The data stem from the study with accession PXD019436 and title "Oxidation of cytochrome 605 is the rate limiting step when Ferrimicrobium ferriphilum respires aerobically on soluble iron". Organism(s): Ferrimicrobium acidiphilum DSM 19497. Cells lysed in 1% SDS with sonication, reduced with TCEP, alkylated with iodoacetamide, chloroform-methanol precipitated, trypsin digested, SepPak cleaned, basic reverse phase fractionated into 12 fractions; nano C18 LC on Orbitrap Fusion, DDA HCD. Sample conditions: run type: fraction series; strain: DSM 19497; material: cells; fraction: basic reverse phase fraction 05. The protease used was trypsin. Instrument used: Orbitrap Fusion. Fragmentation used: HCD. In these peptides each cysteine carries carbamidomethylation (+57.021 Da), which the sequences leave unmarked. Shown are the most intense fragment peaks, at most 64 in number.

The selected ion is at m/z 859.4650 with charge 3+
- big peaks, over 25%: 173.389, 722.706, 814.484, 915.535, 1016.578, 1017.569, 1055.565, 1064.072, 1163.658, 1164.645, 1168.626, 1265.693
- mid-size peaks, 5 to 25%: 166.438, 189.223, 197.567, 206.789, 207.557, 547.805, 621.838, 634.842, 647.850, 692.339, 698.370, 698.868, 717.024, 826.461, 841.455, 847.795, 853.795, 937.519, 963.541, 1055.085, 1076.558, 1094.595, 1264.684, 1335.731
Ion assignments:
b11-H2O++	547.805
b13-H2O++	647.850
b14-H2O++	698.370
b14-NH3++	698.868
y7	814.484
b8	841.455
p-NH3+++	853.795
y8	915.535
b9-NH3	937.519
y9	1016.578
b11-H2O	1094.595
y10	1163.658
y11	1264.684
y11 13C	1265.693
y12	1335.731
Best match: QLGGM[Oxidation]KPIIGTEATFTTPWLTAVK
Chance of being right: 0.90
Other contenders: none found
Mods: oxidation on M5; Molecular formula: C118H190N28O34S; Precursor error: +0.5 ppm; Share of listed intensity explained: 43%; Cleavages seen: 7 of 23; Neutral mass: 2575.373 Da; Stretches of unproven order: Q1-I8, I9-E12, P18-K24